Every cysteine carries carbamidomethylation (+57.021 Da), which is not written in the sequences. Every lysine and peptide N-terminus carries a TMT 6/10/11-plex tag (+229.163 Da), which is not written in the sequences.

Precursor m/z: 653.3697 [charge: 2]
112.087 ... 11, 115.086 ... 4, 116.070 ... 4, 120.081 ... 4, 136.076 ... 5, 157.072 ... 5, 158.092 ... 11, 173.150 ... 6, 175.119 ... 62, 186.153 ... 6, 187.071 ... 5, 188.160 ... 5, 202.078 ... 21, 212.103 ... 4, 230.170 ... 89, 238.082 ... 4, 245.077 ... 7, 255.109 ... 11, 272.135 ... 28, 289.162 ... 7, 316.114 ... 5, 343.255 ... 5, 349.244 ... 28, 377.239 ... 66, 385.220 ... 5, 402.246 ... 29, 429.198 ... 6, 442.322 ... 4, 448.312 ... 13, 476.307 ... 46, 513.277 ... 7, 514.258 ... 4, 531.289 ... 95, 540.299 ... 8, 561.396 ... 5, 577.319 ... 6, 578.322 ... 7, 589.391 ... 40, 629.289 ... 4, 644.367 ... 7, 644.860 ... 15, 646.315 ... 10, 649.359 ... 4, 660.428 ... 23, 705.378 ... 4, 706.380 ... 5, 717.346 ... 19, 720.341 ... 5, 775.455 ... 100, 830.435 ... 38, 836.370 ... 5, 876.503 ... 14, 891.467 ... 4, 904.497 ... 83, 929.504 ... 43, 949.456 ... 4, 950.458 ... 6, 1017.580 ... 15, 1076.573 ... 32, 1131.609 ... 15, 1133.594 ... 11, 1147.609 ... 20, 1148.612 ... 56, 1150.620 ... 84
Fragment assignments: 112.087 (immonium R-NH3) | 120.081 (immonium F) | 158.092 (y1-NH3) | 175.119 (y1) | 187.071 (int(AD)) | 230.170 (tag ion) | 245.077 (int(DE)) | 272.135 (y2-NH3) | 289.162 (y2) | 316.114 (int(ADE)) | 349.244 (a1) | 377.239 (b1) | 385.220 (y3-NH3) | 402.246 (y3) | 429.198 (int(LADE)) | 448.312 (a2) | 476.307 (b2) | 513.277 (y4-H2O) | 514.258 (y4-NH3) | 531.289 (y4) | 561.396 (a3) | 589.391 (b3) | 629.289 (y5-NH3) | 644.367 (prec-H2O²⁺) | 644.860 (prec-NH3²⁺) | 646.315 (y5) | 660.428 (b4) | 717.346 (y6) | 775.455 (b5) | 830.435 (y7) | 876.503 (a6) | 904.497 (b6) | 929.504 (y8) | 1017.580 (b7)
Suggested sequence: FVLADEINR
Reliability: 99%
Other possibilities: n/a
Modifications: only the fixed ones | Elemental formula: C56[13C]4H97N14[15N]O17 | Calculated mass: 1304.7291 Da | Precursor mass error: -3.3 ppm | Intensity explained: 72% | Bonds covered: 8 of 8 | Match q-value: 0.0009 | Precursor neutral mass: 1304.725 Da | Order not shown by the fragments: none

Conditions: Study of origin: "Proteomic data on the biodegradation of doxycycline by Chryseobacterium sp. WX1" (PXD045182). The origin of the sample is Chryseobacterium sp. P567. Conditions of this sample: strain: WX1; material: cells; time: 24 h; medium: doxycycline degradation medium. Protein digestion was performed with trypsin. For these measurements the instrument was Orbitrap Exploris 480 and fragmentation was done by HCD.